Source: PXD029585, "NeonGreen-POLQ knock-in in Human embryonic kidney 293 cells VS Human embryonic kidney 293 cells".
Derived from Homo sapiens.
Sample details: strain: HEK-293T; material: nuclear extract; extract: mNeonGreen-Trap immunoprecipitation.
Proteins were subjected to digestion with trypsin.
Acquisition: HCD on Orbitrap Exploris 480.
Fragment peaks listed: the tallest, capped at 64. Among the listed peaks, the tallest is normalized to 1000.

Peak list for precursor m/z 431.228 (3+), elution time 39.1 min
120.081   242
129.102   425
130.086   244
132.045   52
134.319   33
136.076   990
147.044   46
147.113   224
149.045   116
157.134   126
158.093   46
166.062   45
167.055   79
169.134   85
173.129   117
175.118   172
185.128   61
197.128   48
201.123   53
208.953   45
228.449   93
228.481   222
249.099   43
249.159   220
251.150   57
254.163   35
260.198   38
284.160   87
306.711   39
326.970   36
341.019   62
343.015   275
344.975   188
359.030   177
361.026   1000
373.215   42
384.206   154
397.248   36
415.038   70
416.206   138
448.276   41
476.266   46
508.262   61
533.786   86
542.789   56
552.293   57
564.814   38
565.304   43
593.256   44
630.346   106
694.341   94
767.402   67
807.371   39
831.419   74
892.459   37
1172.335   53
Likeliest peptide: YLAIHGM(+15.99)ETLK
Match confidence: 99%
PTMs: oxidation on M7
Formula: C58H94N14O17S
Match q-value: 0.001
From protein: Zinc finger protein 346 (ZNF346, Q9UL40)
Protein positions: 104-114
Peak identities: y1-H2O at 129.102; y1-NH3 at 130.086; imm(Y) at 136.076; y1 at 147.113; a2 at 249.159; y2 at 260.198; y7-CH4SO++ at 384.206; y7++ at 416.206; y9-CH4SO++ at 476.266; y9++ at 508.262; y10++ at 564.814; y6-CH4SO at 630.346; y6 at 694.341; y7-CH4SO at 767.402; y7 at 831.419